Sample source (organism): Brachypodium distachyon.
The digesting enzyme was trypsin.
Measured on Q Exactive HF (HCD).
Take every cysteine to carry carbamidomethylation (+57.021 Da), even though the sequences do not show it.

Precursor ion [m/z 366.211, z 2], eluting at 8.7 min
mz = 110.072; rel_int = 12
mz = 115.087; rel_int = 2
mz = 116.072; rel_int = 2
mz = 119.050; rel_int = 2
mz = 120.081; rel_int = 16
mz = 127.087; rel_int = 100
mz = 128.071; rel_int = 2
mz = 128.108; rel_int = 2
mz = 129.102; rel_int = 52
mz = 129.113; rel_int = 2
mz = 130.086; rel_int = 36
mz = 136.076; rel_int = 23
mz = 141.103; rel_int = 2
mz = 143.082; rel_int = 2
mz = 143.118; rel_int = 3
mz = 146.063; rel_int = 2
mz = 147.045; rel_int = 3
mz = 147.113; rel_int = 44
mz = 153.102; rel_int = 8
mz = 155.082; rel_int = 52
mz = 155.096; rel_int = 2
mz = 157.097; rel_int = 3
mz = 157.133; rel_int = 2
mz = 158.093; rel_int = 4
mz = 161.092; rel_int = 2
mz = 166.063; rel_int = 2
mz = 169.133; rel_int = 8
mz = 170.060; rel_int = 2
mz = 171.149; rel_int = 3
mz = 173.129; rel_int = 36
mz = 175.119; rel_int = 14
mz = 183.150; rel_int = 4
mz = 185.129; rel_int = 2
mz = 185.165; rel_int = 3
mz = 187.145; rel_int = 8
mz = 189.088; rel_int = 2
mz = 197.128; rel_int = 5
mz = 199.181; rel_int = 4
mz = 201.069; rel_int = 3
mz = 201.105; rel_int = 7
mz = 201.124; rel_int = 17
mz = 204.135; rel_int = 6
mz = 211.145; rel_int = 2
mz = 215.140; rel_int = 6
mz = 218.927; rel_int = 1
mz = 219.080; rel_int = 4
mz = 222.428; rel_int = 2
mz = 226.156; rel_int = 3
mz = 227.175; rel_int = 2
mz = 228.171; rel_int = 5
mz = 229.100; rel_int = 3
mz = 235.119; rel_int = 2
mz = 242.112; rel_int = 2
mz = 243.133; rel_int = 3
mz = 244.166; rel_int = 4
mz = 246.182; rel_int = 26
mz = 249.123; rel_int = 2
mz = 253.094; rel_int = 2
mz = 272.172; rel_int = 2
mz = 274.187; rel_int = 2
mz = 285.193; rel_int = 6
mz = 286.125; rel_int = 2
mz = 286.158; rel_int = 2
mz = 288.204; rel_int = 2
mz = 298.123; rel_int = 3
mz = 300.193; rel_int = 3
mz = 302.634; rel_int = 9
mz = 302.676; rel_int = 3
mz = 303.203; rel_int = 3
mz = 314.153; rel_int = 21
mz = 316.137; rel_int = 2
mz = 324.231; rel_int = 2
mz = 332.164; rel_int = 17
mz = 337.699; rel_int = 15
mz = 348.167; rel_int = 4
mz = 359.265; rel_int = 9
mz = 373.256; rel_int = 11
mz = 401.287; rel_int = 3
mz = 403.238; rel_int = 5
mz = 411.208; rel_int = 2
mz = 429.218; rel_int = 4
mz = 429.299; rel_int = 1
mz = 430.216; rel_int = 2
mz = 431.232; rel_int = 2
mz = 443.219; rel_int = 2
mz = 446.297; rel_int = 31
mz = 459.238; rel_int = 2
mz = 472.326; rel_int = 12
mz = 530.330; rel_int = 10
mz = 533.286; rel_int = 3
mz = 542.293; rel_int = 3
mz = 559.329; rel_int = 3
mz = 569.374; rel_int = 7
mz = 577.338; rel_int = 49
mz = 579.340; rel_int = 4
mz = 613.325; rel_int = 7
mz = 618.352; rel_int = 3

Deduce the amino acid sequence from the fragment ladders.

The precursor at m/z 366.211, charge 2+, has a neutral mass of 730.407 Da.

y series (read from the C-terminus; start 19.018, water plus a proton):
y1 147.113: +128.095 = K
y2 246.182: +99.069 = V
y3 359.265: +113.083 = L/I
y4 446.297: +87.032 = S
y5 577.338: +131.041 = M
From the last y ion to the whole peptide (MH+): 154.08 = a mass that would fit G + P

The b ions, taken from the N-terminus, build up from a proton (1.007):
b2 155.082: +154.075 = a mass that would fit G + P
b3 286.125: +131.043 = M

Sequence with mass gaps: <154.075>MSLVK. Mass does not tell L from I, so L stands for either.

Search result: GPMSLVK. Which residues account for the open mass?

154.075 Da is GP, whose residues add up to 154.074.
Calculated mass 730.405 Da; observed 730.407 Da.

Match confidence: very strong, 99%
Fragment ions: 147.113 -> y1, 246.182 -> y2, 359.265 -> y3, 446.297 -> y4, 577.338 -> y5, 337.699 -> y6++, 155.082 -> b2, 286.125 -> b3, 129.102 -> y1-H2O, 130.086 -> y1-NH3, 228.171 -> y2-H2O, 215.140 -> y4-NH3++, 559.329 -> y5-H2O, 127.087 -> a2, 173.129 -> internal SL-CO, 201.069 -> internal MS-H2O, 201.105 -> internal PM-CO, 201.124 -> internal SL, 219.080 -> internal MS, 229.100 -> internal PM, 300.193 -> internal SLV, 314.153 -> internal MSL-H2O, 332.164 -> internal MSL, 429.218 -> internal PMSL, 431.232 -> internal MSLV